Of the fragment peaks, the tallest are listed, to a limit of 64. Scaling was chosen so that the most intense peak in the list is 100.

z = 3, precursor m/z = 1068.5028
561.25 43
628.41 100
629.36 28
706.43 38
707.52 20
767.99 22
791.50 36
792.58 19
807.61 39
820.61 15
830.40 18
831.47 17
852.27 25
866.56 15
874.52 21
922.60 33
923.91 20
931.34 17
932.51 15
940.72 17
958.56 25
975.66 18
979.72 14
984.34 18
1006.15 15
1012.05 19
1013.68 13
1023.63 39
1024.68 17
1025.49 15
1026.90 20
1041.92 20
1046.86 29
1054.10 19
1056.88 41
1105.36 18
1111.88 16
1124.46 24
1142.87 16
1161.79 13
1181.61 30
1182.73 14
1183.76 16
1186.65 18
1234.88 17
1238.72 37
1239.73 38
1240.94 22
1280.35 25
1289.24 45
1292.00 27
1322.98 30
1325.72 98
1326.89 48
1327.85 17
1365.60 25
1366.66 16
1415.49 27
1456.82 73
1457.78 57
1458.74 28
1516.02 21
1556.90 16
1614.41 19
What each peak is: 628.41 y6 | 791.50 y7 +Y | 922.60 y8 +M | 1023.63 y9 +T | 1181.61 y11 +GT | 1238.72 y12 +G | 1325.72 y13 +S | 1456.82 y14 +M | 561.25 b4 | 830.40 b6 +IR | 958.56 b7 +K | 1186.65 b9 +DL | 767.99 b12^2 +YAN | 874.52 b14^2 +NV | 1012.05 b17^2 +MSG | 1365.60 b24^2 | 629.36 y6 13C | 792.58 y7 13C | 1024.68 y9 13C | 1182.73 y11 13C | 1326.89 y13 13C
Possible identities: {"(+57.02)-C(+57.02)DIDIRKDLYANNVMSGGTTMYPGIADR": "65%"}
Measured neutral mass: 3202.487 Da

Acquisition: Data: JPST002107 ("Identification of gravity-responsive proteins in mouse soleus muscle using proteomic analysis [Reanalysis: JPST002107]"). Sample: Mus musculus. The protein sample was treated with trypsin for digestion. Mass spectrometer used: LTQ Orbitrap Elite. Low-resolution MS/MS; allow 0.5 m/z on fragment masses.